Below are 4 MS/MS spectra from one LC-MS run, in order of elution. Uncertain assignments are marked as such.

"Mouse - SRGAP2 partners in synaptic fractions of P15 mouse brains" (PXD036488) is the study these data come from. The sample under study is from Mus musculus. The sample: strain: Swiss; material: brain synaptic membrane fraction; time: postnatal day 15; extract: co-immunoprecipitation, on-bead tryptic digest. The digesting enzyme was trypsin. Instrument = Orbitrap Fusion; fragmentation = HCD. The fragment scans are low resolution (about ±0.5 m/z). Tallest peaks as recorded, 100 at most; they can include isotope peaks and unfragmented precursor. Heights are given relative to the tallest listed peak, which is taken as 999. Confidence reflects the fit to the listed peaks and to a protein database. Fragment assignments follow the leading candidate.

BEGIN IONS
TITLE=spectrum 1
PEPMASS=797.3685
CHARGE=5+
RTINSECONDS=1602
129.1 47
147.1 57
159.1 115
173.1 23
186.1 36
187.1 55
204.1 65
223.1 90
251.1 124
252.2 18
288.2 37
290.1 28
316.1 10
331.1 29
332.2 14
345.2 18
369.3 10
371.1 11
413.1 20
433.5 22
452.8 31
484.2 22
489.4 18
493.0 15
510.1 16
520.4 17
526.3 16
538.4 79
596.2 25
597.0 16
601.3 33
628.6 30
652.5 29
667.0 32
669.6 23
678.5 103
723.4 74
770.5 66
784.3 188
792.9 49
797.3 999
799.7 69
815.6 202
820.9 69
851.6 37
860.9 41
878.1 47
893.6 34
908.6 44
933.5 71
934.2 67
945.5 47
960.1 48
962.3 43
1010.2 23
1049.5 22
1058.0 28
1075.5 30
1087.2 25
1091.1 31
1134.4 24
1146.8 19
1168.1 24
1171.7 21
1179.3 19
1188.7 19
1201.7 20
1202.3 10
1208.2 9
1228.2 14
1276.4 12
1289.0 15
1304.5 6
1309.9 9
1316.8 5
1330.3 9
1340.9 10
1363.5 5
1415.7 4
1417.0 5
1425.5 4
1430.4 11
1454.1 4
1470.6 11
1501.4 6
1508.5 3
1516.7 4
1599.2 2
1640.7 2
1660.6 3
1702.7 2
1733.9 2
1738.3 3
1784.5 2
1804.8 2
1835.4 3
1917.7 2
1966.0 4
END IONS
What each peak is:
129.1	y1-H2O+
147.1	y1+
223.1	a2+
251.1	b2+
331.1	y3+
345.2	y6++
413.1	b7++
510.1	y9++
538.4	y10++
596.2	y11++
628.6	y17+++
667.0	y18+++
723.4	b6+
792.9	y21+++
820.9	y15++
860.9	b15++
933.5	y17-H2O++
1075.5	y10+
1087.2	y29+++
1168.1	y31+++
1188.7	y21++
1289.0	y23++
1417.0	y25++
1454.1	b25++
1501.4	y27++
1640.7	y15+
Matches:
1. HLTQQDTRPAEQSLDM[Oxidation]DDKDYSEADGLSERTTPSK at M+2 98%
Order taken from the database: H1-L2, T3-Q4, Q5-D6, P9-A10, E11-Q12, S13-L14, M16-D17, K19-D20, Y21-A24, L27-E29, R30-T32, P33-S34

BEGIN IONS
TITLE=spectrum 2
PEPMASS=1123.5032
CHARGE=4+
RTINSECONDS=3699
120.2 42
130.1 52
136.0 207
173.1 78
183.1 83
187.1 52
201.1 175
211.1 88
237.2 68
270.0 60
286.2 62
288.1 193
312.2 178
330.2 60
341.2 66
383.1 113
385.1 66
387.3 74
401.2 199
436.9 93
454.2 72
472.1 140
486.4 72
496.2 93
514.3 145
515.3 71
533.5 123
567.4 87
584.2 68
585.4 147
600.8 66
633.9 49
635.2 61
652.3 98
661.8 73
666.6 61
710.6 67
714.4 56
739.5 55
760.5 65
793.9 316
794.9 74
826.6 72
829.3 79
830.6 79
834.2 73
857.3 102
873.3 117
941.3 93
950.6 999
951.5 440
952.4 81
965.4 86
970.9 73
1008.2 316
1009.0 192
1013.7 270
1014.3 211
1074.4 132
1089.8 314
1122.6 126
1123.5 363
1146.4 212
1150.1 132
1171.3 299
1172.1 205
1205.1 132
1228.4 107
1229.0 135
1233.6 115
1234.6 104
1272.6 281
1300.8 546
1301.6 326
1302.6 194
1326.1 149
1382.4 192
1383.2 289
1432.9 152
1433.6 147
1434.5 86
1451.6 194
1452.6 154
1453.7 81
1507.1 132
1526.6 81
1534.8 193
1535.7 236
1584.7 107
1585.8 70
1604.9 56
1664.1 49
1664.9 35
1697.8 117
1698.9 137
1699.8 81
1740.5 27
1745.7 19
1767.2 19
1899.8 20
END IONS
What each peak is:
120.2	immonium F
130.1	y1-NH3+
136.0	immonium Y
173.1	a2+
183.1	b2-H2O+
201.1	b2+
312.2	b3-H2O+
330.2	b3+
383.1	b4-H2O+
401.2	b4+
436.9	y7++
486.4	a5+
496.2	b5-H2O+
514.3	b5+
567.4	b6-H2O+
585.4	b6+
714.4	b7+
793.9	y13++
829.3	b8+
950.6	y16++
1008.2	b20-H2O++ or y17++
1074.4	b21++ or y28-H2O+++
1089.8	y18++
1146.4	b11-NH3+
1171.3	y19++
1228.4	y20++ or b23-H2O++
1233.6	b12-NH3+
1234.6	b12-NH3+ 13C
1300.8	y22++
1382.4	y23++
1432.9	y24++
1451.6	b27++
1534.8	y26++
1697.8	y14-H2O+ or a17+
1899.8	y16+
Matches:
1. LSEALAEDGNYSAVGFTYGSDYYDPSEPTEEEEPSKQREK at M+3 75%
2. LSEALAEDGNYSAVGFTYGSDYYDPSEPTEEEEPSKQ[Deamidated]REK at M+2 10%
The 1 Da shift has two readings: isotope or deamidation.

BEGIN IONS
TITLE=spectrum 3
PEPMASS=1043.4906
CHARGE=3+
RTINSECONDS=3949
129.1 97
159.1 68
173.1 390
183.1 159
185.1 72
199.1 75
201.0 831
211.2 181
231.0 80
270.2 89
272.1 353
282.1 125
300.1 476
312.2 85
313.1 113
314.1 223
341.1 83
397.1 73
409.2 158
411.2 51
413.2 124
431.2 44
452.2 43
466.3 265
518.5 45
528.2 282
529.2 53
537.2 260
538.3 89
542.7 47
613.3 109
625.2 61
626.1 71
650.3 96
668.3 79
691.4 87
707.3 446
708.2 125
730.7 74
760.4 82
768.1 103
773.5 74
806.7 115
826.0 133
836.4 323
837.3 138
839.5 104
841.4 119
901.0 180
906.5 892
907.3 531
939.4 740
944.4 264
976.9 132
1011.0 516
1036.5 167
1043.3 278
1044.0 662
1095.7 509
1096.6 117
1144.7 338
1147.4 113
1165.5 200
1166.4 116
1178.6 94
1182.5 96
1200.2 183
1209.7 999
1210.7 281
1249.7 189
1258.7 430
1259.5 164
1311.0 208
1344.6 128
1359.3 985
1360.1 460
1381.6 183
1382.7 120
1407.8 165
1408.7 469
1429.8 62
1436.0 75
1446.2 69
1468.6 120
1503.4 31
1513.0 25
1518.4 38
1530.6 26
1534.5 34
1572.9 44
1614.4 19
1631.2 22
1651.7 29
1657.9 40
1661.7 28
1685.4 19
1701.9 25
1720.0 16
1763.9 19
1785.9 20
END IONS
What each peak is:
173.1	a2+
183.1	b2-H2O+
201.0	b2+
272.1	y2+
314.1	b3+
409.2	y3+
411.2	b4+
466.3	y4+
528.2	y15+++
537.2	y5+
538.3	y5+ 13C
613.3	b6+
650.3	y6+
707.3	y7+
708.2	y7+ 13C
836.4	y8+
837.3	y8+ 13C
839.5	y23+++
841.4	b8+
939.4	y26+++ or y18-H3PO4++
976.9	y27+++
1011.0	p-H3PO4+++
1036.5	y10+
1095.7	y21-H3PO4++ or y20++
1144.7	y21++
1147.4	y11-H2O+ or b21++
1165.5	y11+
1166.4	y11+ 13C
1209.7	y23-H3PO4++ or y22++
1249.7	y23-H2O++ or b12-H2O+
1258.7	y23++
1360.1	y25++
1381.6	y13+
1382.7	y13+ 13C
1468.6	y14+
1530.6	b14-NH3+
1763.9	y17-H3PO4+
Matches:
1. SLLPSDPMPSKNIS[Phospho]LSSEEEAEGLAGHPR 80%
2. SLLPSDPMPSKNISLS[Phospho]SEEEAEGLAGHPR 15%
These differ only in where the modification sits.

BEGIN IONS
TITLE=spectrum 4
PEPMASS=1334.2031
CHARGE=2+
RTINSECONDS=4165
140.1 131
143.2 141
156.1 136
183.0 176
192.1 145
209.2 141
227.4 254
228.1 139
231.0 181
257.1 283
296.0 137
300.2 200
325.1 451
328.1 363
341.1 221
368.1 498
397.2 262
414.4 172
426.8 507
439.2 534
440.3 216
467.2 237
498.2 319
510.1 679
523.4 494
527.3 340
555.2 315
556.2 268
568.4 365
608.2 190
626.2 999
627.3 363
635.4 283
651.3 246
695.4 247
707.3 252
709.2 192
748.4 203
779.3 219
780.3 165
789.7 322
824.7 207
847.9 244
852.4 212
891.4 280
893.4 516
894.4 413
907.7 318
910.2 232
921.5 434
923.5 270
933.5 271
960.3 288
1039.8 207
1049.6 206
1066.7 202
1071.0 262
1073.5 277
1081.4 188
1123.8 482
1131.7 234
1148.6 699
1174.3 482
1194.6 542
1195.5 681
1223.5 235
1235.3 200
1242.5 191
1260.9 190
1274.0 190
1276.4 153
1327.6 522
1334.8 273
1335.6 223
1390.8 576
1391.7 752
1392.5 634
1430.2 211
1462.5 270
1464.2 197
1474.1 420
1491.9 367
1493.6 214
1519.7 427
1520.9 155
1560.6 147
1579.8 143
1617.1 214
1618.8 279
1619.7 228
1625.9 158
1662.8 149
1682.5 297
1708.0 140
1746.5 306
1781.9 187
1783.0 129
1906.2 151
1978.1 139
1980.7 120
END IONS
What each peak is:
143.2	a2+
325.1	y3-H2O+
328.1	a4+
467.2	b6-NH3+
527.3	a7+
555.2	b7+
568.4	y5+
608.2	b8-H2O+
626.2	b8+
627.3	b8+ 13C
695.4	a9+
779.3	y7-NH3+
893.4	y8+
921.5	b11+
960.3	b12-H2O+
1049.6	b13+
1131.7	b14-NH3+
1148.6	b14+
1194.6	y11+
1390.8	y13+
Matches:
1. AVQGGAAAPVVGAVQPVPGM[Oxidation]PPMPQAPR at M+1 70%
2. AVQGGAAAPVVGAVQ[Deamidated]PVPGM[Oxidation]PPMPQAPR 15%
The 1 Da shift has two readings: isotope or deamidation.